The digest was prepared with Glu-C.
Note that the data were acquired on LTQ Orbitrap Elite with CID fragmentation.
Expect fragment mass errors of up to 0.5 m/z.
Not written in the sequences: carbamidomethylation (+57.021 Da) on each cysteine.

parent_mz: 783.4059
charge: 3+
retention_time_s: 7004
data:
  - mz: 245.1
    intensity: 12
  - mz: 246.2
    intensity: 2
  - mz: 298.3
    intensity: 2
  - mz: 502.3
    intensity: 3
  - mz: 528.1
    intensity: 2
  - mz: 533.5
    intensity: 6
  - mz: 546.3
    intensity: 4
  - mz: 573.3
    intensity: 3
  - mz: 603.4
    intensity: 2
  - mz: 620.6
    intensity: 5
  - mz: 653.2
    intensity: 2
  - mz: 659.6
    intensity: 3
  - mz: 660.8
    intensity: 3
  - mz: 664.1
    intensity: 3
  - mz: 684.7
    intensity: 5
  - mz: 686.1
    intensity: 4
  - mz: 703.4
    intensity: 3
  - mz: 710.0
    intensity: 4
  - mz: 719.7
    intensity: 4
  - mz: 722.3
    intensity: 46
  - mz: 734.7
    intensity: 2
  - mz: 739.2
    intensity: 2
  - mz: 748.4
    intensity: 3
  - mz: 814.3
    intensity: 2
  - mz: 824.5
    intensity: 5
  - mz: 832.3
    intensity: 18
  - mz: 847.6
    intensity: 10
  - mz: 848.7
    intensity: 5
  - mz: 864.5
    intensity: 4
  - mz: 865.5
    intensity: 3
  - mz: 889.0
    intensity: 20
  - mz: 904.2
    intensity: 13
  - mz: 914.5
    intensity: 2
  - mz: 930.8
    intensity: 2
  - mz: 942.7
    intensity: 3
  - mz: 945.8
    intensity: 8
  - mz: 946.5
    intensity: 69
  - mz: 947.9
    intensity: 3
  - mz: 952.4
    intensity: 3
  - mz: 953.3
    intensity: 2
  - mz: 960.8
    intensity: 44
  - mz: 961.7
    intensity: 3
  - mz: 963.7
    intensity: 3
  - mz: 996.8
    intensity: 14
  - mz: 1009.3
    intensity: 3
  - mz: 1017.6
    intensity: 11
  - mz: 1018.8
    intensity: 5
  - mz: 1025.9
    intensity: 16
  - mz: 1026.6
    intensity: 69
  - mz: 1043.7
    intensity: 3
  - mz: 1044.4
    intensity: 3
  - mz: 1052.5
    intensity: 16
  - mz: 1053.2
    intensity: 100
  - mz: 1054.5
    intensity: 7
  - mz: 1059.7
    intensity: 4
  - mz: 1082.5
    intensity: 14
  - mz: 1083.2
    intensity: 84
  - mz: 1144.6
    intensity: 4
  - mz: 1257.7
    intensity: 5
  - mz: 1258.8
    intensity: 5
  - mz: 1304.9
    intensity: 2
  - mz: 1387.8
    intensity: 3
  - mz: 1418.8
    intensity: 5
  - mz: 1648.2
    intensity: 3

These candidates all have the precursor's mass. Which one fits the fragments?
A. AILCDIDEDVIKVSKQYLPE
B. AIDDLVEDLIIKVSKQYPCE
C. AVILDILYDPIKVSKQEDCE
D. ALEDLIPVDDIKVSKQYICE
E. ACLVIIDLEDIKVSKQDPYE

The answer is A. b and y ions that find a matching peak: 19 for A, 5 for B, 1 for C, 6 for D and 2 for E.

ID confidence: secure
Peak labels:
245.1  y2
298.3  b3
546.3  y9 2+
573.3  b5
710.0  y12 2+
722.3  y18 3+
832.3  y14 2+
864.5  y7
889.0  y15 2+
914.5  b16 2+
945.8  y16 2+
963.7  y8
1025.9  y17 2+
1043.7  b18-H2O 2+
1052.5  b18 2+
1082.5  y18 2+
1144.6  b10
1257.7  b11
1418.8  y12